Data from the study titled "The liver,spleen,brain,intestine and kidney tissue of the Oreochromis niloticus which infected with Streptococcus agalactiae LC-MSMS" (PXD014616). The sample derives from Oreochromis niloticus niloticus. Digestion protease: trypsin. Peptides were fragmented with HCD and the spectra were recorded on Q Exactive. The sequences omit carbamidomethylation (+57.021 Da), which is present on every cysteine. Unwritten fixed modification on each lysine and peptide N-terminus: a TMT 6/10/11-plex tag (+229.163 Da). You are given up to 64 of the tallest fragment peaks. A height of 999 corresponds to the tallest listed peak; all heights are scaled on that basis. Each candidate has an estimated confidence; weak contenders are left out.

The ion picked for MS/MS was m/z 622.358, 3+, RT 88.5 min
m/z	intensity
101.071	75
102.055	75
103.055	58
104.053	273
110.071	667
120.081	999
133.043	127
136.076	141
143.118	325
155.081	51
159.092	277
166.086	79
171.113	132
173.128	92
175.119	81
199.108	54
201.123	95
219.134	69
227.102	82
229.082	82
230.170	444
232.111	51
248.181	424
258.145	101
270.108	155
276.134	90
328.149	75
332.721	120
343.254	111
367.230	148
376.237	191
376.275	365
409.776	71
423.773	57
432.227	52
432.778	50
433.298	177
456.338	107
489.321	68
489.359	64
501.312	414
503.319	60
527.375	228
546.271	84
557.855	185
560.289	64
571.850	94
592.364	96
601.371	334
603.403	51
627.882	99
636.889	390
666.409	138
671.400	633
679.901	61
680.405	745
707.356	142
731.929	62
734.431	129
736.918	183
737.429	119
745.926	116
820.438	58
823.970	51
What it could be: {"KLWDLSASMVGLS": "high, 99%"}
Modified residues: only the fixed ones
Chemical formula: C79[13C]8H143N17[15N]2O23S
Calculated mass: 1864.0534 Da
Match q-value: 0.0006
From protein: Si:ch211-107o10.3 (si:ch211-107o10.3, A0A669B336)
Residues: 317-329
Taxon: Oreochromis niloticus
Stretches of unproven order: K1-D4, V10-G11, L12-S13
Matched peaks:
- 104.053: imm(M)
- 159.092: imm(W)
- 201.123: y2-H2O
- 219.134: y2
- 230.170: whole tag
- 258.145: y3-H2O
- 501.312: b4++
- 557.855: b5++
- 592.364: b6-H2O++
- 601.371: b6++
- 627.882: b7-H2O++
- 636.889: b7++
- 671.400: b8-H2O++
- 680.405: b8++
- 736.918: b9-H2O++
- 745.926: b9++
- 823.970: b11++